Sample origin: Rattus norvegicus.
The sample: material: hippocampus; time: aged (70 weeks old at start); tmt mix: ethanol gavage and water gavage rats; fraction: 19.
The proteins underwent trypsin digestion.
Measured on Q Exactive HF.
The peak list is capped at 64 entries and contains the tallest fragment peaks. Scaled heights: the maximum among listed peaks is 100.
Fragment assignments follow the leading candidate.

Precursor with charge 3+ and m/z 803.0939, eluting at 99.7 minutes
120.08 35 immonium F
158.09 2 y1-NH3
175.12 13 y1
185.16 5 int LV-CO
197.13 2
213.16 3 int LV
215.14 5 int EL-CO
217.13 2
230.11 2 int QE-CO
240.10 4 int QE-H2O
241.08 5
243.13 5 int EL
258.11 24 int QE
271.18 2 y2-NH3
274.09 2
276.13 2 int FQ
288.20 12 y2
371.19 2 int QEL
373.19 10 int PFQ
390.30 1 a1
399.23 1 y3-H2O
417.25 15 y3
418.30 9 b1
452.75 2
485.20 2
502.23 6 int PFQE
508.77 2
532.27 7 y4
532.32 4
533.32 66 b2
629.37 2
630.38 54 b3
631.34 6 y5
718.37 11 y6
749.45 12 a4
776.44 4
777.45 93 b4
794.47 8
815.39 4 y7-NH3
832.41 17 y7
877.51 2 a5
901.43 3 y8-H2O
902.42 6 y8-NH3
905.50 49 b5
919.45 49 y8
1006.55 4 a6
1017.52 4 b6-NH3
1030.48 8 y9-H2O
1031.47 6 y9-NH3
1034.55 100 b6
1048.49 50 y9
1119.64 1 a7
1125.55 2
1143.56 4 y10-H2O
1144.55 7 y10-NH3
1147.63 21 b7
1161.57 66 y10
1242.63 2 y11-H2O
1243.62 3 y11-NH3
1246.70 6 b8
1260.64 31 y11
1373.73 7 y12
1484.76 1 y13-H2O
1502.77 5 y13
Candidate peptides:
1. (+304.21)-LDPFQELVLESNSVDELR | high
Modified residues: a TMTpro tag on the N-terminus
Monoisotopic mass: 2406.2603 Da
Mass error: -0.2 ppm
Backbone bonds with an ion: 17 of 17
Precursor neutral mass: 2406.260 Da